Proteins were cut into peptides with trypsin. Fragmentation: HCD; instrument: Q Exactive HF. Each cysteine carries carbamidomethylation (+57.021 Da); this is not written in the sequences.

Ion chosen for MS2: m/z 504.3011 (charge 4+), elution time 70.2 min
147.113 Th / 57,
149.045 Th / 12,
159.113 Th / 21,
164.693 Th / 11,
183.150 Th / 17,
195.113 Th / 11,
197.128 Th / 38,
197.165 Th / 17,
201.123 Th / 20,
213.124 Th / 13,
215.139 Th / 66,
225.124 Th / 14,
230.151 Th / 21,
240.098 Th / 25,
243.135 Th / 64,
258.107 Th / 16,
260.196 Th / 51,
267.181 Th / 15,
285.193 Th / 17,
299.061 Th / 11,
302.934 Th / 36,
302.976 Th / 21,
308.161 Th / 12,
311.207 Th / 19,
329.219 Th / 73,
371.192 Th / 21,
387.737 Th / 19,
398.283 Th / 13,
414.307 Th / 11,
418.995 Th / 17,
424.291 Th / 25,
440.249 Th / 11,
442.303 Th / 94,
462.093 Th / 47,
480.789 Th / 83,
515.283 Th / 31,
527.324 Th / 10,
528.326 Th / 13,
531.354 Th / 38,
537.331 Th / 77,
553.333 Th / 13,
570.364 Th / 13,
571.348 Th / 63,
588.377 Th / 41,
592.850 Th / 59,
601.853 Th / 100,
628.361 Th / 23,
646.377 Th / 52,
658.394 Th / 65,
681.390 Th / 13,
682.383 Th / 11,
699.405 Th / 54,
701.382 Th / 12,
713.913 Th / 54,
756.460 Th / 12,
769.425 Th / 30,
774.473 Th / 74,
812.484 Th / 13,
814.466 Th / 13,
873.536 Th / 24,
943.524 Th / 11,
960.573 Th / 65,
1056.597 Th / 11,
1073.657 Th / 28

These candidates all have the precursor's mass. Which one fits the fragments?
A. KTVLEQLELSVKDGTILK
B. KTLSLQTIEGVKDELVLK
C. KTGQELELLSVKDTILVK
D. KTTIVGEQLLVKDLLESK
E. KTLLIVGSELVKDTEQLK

Option A. Series b and y, matched ions: 19 for A, 3 for B, 2 for C, 2 for D and 3 for E.

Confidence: 99%
Annotated peaks:
  147.11 y1
  197.13 int TI-H2O
  201.12 int TV
  213.12 b2-NH3
  215.14 int TI
  225.12 int LE-H2O
  230.15 b2
  240.10 int EQ-H2O
  243.14 int LE
  258.11 int EQ
  260.20 y2
  311.21 b3-H2O
  329.22 b3
  371.19 int LEQ
  387.74 y7²⁺
  414.31 a4
  424.29 b4-H2O
  442.30 b4
  480.79 y9²⁺
  528.33 y10-H2O²⁺
  531.35 y5
  537.33 y10²⁺
  553.33 b5-H2O
  571.35 b5
  592.85 y11-H2O²⁺
  601.85 y11²⁺
  628.36 y6-H2O
  646.38 y6
  658.39 y12²⁺
  681.39 b6-H2O
  682.38 b6-NH3
  699.41 b6
  713.91 y13-NH3²⁺
  756.46 y7-H2O
  774.47 y7
  812.48 b7
  873.54 y8
  960.57 y9
  1073.66 y10